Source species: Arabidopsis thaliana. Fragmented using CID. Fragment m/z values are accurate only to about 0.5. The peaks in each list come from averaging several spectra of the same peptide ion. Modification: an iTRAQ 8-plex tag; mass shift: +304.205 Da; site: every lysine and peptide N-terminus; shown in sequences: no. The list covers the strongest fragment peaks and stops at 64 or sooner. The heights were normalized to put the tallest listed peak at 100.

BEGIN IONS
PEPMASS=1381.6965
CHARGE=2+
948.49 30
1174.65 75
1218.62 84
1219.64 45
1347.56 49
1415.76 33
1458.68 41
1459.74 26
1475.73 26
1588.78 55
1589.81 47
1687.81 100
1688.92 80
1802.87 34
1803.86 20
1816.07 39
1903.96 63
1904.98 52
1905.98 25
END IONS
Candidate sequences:
* AEQLITDVLQEAEAGNTAGSGGGGGR | 90%
Molecular formula: C106[13C]7H188N35[15N]O44 | Calculated monoisotopic mass: 2761.3785 Da | Order taken from the database: A1-I5, A12-A14, G15-R26
Fragment annotation: 1218.62 (y15) | 1347.56 (y16 +E) | 1475.73 (y17 +Q) | 1588.78 (y18 +L) | 1687.81 (y19 +V) | 1802.87 (y20 +D) | 1903.96 (y21 +T) | 1174.65 (b8) | 1415.76 (b10 +LQ) | 1816.07 (b14) | 1458.68 (y17-NH3) | 1219.64 (y15 iso1) | 1459.74 (y17-NH3 iso1) | 1589.81 (y18 iso1) | 1688.92 (y19 iso1) | 1803.86 (y20 iso1) | 1904.98 (y21 iso1)